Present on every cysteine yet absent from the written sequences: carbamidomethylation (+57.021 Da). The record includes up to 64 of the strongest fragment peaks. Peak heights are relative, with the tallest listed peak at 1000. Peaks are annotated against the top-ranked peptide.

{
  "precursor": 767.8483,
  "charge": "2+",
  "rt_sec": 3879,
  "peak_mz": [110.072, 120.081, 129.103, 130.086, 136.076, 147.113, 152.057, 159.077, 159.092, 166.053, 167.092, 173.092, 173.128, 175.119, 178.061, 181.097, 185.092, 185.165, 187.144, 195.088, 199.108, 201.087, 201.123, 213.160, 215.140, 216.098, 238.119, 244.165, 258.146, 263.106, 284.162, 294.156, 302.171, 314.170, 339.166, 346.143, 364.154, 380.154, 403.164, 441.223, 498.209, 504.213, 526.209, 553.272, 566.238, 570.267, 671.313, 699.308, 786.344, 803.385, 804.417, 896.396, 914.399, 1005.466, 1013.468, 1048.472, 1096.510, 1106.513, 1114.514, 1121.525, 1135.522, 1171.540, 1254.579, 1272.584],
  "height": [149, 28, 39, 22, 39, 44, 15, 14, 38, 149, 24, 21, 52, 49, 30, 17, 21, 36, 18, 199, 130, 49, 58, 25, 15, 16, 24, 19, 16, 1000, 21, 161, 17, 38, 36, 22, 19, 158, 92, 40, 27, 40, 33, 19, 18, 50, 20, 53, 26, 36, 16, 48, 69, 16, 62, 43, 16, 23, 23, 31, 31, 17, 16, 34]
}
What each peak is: 166.053 (y1 +M[+15.9949]); 263.106 (y2 +P); 364.154 (y3 +T); 195.088 (b2 +GH); 294.156 (b3 +V); 441.223 (b4 +F); 570.267 (b5 +E); 699.308 (b6 +E); 786.344 (b7 +S); 914.399 (b8 +Q); 1013.468 (b9 +V); 1114.514 (b10 +T); 1171.540 (b11 +G); 1272.584 (b12 +T); 199.108 (y2-CH4SO); 346.143 (y3-H2O); 403.164 (y4-H2O); 504.213 (y5-H2O); 896.396 (b8-H2O); 1096.510 (b10-H2O); 1254.579 (b12-H2O); 167.092 (a2); 671.313 (a6); 159.077 (TG internal); 173.128 (VT-CO internal); 201.123 (VT internal); 216.098 (SQ internal); 258.146 (VTG internal); 110.072 (imm H); 120.081 (imm F)
Proposed peptide: GHVFEESQVTGTPM[+15.9949]
Confidence: confident, 98%
Other candidates: nothing close
Mods: oxidation on M14 | Formula: C65H99N17O24S | Calculated mass: 1533.6770 Da | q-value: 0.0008 | Source protein: Elongation factor 2 (eef-2, P29691) | Observed mass: 1533.682 Da

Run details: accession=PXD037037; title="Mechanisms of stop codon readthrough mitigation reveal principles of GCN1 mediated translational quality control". The study covers Caenorhabditis elegans and Homo sapiens. enzyme=trypsin. Instrument: Q Exactive HF, HCD.